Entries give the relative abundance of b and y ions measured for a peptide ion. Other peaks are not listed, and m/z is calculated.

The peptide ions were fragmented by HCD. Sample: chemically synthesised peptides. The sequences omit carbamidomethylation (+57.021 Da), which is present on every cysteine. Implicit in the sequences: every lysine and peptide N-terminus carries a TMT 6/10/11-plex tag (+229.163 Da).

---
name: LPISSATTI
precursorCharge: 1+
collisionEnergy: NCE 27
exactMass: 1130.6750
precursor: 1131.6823
mz: [343.254, 440.307, 492.266, 553.391, 579.298, 640.423, 727.455, 789.435, 798.492, 899.540, 1000.588]
relInt: [100.0, 7.0, 1.0, 51.0, 4.0, 35.0, 34.0, 100.0, 60.0, 57.0, 46.0]
ann: ["b1", "b2", "y5", "b3", "y6", "b4", "b5", "y8", "b6", "b7", "b8"]

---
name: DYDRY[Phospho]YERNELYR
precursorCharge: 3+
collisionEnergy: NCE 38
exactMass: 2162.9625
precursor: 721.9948
mz: [175.119, 338.182, 345.197, 390.198, 425.730, 451.266, 508.260, 571.783, 580.309, 593.244, 623.287, 657.766, 693.298, 694.352, 771.348, 792.838, 857.359, 910.394, 995.433]
relInt: [100.0, 12.0, 52.0, 10.0, 20.0, 24.0, 8.0, 7.0, 12.0, 5.0, 52.0, 7.0, 9.0, 24.0, 22.0, 6.0, 11.0, 14.0, 20.0]
ann: ["y1", "y2", "b1", "b4++", "y6++", "y3", "b2", "y8++", "y4", "b6++", "b3", "b7++", "y9++", "y5", "y10++", "b9++", "b10++", "y12++", "b12++"]

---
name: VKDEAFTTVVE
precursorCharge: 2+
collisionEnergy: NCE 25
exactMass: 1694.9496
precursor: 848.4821
mz: [148.060, 247.129, 329.239, 447.245, 501.305, 548.293, 574.839, 625.363, 675.887, 725.421, 774.956, 801.523, 1001.603, 1148.672, 1249.719, 1350.767, 1449.835]
relInt: [1.0, 9.0, 3.0, 2.0, 3.0, 1.0, 8.0, 12.0, 50.0, 100.0, 75.0, 4.0, 1.0, 2.0, 2.0, 2.0, 2.0]
ann: ["y1", "y2", "b1", "y4", "b5++", "y5", "b6++", "b7++", "b8++", "b9++", "b10++", "b3", "b5", "b6", "b7", "b8", "b9"]

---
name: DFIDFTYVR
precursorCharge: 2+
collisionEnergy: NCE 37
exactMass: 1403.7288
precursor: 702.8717
mz: [175.119, 274.187, 345.197, 437.251, 492.266, 538.298, 605.350, 685.367, 720.377, 800.394, 867.445, 913.478, 968.493, 1060.546, 1131.556, 1230.624]
relInt: [40.0, 4.0, 30.0, 5.0, 23.0, 4.0, 19.0, 83.0, 100.0, 12.0, 32.0, 11.0, 40.0, 39.0, 14.0, 9.0]
ann: ["y1", "y2", "b1", "y3", "b2", "y4", "b3", "y5", "b4", "y6", "b5", "y7", "b6", "y8", "b7", "b8"]

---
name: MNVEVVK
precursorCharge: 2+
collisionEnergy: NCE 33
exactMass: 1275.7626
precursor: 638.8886
mz: [361.211, 376.276, 475.254, 475.344, 574.322, 574.413, 703.365, 703.455, 901.501, 916.567]
relInt: [70.0, 100.0, 60.0, 64.0, 36.0, 51.0, 51.0, 37.0, 37.0, 39.0]
ann: ["b1", "y1", "b2", "y2", "b3", "y3", "b4", "y4", "b6", "y6"]

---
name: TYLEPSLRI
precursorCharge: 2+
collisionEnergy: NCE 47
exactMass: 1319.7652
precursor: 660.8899
mz: [132.102, 288.203, 331.218, 401.287, 494.281, 585.372, 595.343, 607.365, 714.414, 736.408, 827.499, 833.461, 920.493, 990.562]
relInt: [2.0, 19.0, 59.0, 5.0, 100.0, 53.0, 3.0, 65.0, 11.0, 77.0, 5.0, 5.0, 10.0, 5.0]
ann: ["y1", "y2", "b1", "y3", "b2", "y5", "b8++", "b3", "y6", "b4", "y7", "b5", "b6", "y8"]